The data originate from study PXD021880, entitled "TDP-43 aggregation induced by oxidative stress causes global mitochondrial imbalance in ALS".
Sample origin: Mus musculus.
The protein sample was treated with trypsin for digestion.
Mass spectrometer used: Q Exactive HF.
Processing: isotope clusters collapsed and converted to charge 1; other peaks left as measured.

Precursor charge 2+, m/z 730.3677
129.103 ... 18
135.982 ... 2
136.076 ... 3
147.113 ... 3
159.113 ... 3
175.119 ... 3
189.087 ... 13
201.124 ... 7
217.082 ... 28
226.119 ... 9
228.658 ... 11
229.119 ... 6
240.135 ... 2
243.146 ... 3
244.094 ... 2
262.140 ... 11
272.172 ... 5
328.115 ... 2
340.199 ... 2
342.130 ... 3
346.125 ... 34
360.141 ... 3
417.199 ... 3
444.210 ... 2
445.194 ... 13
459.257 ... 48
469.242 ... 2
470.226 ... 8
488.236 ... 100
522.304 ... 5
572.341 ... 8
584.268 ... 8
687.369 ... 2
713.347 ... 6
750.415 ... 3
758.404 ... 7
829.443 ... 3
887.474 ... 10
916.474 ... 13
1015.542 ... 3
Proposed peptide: SEEVVSAADIPNTK
Chance of being right: 99%
Mods: none
Formula: C61H102N16O25
Theoretical neutral mass: 1458.7202 Da
Mass error: +0.4 ppm
Cleavages seen: 10 of 13
Protein: TATA box-binding protein-associated factor RNA polymerase I subunit B (Taf1b, P97358)
Position in protein: 41-54
Organism: Mus musculus
Order not fixed by the main ion series: S1-E2, P11-T13
Labelled peaks: 129.103 = y1-H2O, 147.113 = y1, 189.087 = a2, 201.124 = internal EV-CO, 217.082 = b2, 229.119 = internal EV, 328.115 = b3-H2O, 346.125 = b3, 417.199 = a4, 445.194 = b4, 459.257 = y4, 572.341 = y5, 687.369 = y6, 758.404 = y7, 829.443 = y8, 916.474 = y9, 1015.542 = y10